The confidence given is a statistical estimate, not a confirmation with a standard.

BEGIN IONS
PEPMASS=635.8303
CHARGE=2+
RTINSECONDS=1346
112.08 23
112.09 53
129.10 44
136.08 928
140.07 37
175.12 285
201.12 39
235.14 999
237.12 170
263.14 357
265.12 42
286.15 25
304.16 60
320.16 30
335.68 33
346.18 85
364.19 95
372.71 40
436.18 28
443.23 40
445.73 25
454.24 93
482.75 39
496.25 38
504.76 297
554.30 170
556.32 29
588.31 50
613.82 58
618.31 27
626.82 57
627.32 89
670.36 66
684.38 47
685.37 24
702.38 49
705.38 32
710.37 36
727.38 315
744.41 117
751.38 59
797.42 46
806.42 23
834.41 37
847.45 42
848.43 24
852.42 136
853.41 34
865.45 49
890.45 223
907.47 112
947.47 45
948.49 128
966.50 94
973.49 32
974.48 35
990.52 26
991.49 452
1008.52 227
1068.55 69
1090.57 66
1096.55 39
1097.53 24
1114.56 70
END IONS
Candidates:
1. YVTYGNIRER [very high, 99%]
Modifications: none
Molecular formula: C56H87N17O17
Monoisotopic mass: 1269.6466 Da
Mass error: -0.4 ppm
Bonds covered: 6 of 9
Observed mass: 1269.646 Da
Residues the ladder does not order: G5-R8
Assignments: imm. R-NH3 at 112.09; imm. Y at 136.08; y1 at 175.12; internal-VT at 201.12; a2 at 235.14; internal-TY-CO at 237.12; b2 at 263.14; internal-TY at 265.12; y2-H2O at 286.15; y2 at 304.16; y5-NH3^2 at 335.68; b3-H2O at 346.18; b3 at 364.19; y6^2 at 372.71; internal-TYGN at 436.18; y3-NH3 at 443.23; y7-NH3^2 at 445.73; y7^2 at 454.24; y8-NH3^2 at 496.25; y8^2 at 504.76; y9^2 at 554.30; y4-NH3 at 556.32; prec-H2O^2 at 626.82; prec-NH3^2 at 627.32; y5-NH3 at 670.36; y6-NH3 at 727.38; y6 at 744.41; y7-NH3 at 890.45; y7 at 907.47; y8-H2O at 990.52; y8-NH3 at 991.49; y8 at 1008.52; a9 at 1068.55; y9-NH3 at 1090.57; b9 at 1096.55

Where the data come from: Experimental condition: run type: standard. Fragment ions were generated by HCD. The sample consists of synthetic peptides.